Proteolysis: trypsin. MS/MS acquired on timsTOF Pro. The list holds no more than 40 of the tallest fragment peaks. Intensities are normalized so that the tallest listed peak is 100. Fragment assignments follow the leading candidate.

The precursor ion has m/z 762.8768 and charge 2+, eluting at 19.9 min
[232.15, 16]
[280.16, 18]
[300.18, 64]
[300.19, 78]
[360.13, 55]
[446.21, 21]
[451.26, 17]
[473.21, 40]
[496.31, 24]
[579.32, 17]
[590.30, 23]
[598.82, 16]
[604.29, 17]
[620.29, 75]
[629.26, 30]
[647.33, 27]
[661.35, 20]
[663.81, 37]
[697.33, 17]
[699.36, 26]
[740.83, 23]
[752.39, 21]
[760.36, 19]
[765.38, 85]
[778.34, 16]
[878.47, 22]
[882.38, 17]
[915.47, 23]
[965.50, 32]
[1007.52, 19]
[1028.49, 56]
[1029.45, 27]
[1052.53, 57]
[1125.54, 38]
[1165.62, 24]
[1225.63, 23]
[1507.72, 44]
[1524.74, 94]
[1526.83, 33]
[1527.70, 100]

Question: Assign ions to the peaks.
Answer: y3 +IYR (451.26) | y4 +Q (579.32) | y6 +GE (765.38) | y7 +L (878.47) | y8 +S (965.50) | y9 +S (1052.53) | y10 +L (1165.62) | b3 +NNM (360.13) | b4 +L (473.21) | b7 +SSL (760.36) | y12-NH3²⁺ (697.33) | b6-H2O (629.26) | precursor (1524.74)

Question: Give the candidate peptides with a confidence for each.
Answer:
1) NNMLSSLGEQIYR: 99%

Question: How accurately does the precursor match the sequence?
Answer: The calculated value is m/z 762.8774, and the resulting error is -0.8 ppm.

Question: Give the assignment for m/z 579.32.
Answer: For m/z 579.32, the assignment is y4: the last 4 residues (QIYR), charge 1+.

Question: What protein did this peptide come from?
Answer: Alpha-N-acetylglucosaminidase (Amuc_0060, B2ULB7), residues 326 to 338.